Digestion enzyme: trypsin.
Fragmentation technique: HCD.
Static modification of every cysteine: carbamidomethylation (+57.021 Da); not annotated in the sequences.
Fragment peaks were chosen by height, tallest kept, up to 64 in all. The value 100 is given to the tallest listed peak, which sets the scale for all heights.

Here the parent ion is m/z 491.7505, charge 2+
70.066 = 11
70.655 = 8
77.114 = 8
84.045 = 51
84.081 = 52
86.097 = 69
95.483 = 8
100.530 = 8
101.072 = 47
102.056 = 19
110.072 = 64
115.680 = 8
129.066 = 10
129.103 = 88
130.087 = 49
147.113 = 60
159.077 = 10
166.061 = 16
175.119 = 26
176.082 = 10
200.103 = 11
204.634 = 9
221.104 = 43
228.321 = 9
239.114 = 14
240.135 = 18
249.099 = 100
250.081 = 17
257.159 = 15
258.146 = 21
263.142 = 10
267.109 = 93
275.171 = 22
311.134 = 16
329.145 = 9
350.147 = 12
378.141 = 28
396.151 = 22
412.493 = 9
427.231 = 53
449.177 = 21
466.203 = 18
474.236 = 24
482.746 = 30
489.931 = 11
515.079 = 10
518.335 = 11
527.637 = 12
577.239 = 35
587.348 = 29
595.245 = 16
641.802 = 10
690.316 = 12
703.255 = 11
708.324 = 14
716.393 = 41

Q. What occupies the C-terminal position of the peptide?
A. Lysine (K)

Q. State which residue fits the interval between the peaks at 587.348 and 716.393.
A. The residue mass of glutamate (E) is 129.043, which matches the gap of 129.045.

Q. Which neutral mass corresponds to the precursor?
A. 981.486 Da. Working: subtract the proton mass 1.00728 from the m/z, then multiply by 2.

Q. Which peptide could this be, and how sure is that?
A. EHEAQLQK
Confidence: 0.99
Not ruled out: -

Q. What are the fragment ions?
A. immonium E-H2O at 84.045, immonium K-NH3 at 84.081, immonium L/I at 86.097, immonium Q at 101.072, a1+ at 102.056, immonium H at 110.072, y1-H2O+ at 129.103, y1-NH3+ at 130.087, y1+ at 147.113, internal-AQ at 200.103, a2+ at 239.114, b2-H2O+ at 249.099, y2-H2O+ at 257.159, y2-NH3+ at 258.146, b2+ at 267.109, y2+ at 275.171, internal-EAQ-H2O at 311.134, internal-EAQ at 329.145, b3-H2O+ at 378.141, b3+ at 396.151, y7++ at 427.231, b4-H2O+ at 449.177, internal-HEAQ at 466.203, parent-H2O++ at 482.746, b5-H2O+ at 577.239, y5+ at 587.348, b5+ at 595.245, b6-H2O+ at 690.316, b6+ at 708.324, y6+ at 716.393

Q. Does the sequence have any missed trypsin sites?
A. Zero.

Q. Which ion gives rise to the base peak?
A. The identity of the m/z 249.099 peak is b2-H2O+: the first 2 residues (EH), charge 1+ after loss of water.

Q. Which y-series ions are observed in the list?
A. y1, y2, y5, y6 and y7.

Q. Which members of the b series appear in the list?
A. b2, b3, b5 and b6.